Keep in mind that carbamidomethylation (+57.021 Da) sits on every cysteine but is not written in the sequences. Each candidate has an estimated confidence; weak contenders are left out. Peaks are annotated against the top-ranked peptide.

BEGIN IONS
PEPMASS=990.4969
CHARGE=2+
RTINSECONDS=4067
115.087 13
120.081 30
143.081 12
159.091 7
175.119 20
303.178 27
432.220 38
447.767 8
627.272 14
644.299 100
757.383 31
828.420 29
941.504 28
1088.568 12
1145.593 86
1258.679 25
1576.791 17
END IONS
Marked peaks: {"175.12": "y1 +R", "303.18": "y2 +Q", "432.22": "y3 +E", "644.30": "y5 +PD", "757.38": "y6 +L", "828.42": "y7 +A", "941.50": "y8 +L", "1088.57": "y9 +F", "1145.59": "y10 +G", "1258.68": "y11 +I", "143.08": "b2 +AA", "627.27": "y5-NH3", "115.09": "a2", "120.08": "immonium F"}
Top hit: AASSSGGGFIGFLALPDEQR (secure)
Modifications: none
Molecular formula: C87H134N24O29
Calculated mass: 1978.9749 Da
Explained intensity: 94%
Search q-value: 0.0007
Protein: Uncharacterized protein (Synpcc7942_0575, Q31QR2)
Specificity: one end was not made by the enzyme

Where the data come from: Species of origin: Synechococcus elongatus PCC 7942 = FACHB-805. Recorded for this sample: strain: PCC 7942; material: isolated thylakoid membranes; genotype: wild type; medium: BG11; treatment: growth light (40 µmol photons m-2 s-1); time: 14 days. The proteins were cleaved with trypsin. Instrument: Q Exactive.